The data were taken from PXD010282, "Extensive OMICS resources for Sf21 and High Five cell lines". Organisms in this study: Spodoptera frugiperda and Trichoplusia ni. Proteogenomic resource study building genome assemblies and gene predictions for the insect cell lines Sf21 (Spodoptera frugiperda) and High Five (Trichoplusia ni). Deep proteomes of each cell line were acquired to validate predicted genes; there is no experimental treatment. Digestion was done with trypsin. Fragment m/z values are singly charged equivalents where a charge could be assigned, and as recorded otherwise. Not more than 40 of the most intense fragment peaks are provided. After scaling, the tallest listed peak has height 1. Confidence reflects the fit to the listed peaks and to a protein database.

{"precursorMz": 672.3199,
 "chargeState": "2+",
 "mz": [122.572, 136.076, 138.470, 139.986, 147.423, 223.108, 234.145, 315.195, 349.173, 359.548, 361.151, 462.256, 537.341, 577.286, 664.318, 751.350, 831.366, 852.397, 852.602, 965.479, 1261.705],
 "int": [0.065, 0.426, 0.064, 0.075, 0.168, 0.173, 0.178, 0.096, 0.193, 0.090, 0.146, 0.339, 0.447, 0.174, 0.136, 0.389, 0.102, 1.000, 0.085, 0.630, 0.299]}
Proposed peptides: {"YSQLTSSN[Deamidated]LDSK": "99%"}
Calculated monoisotopic mass: 1342.6252 Da | Mass error: +0.0 ppm | Backbone bonds with an ion: 8 of 11 | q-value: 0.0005 | Precursor neutral mass: 1342.625 Da
Fragment ions: 136.08: Imm-Y, 223.11: a2, 234.15: y2, 349.17: y3, 361.15: b3-H2O, 462.26: y4, 577.29: y5, 664.32: y6, 751.35: y7, 852.40: y8, 965.48: y9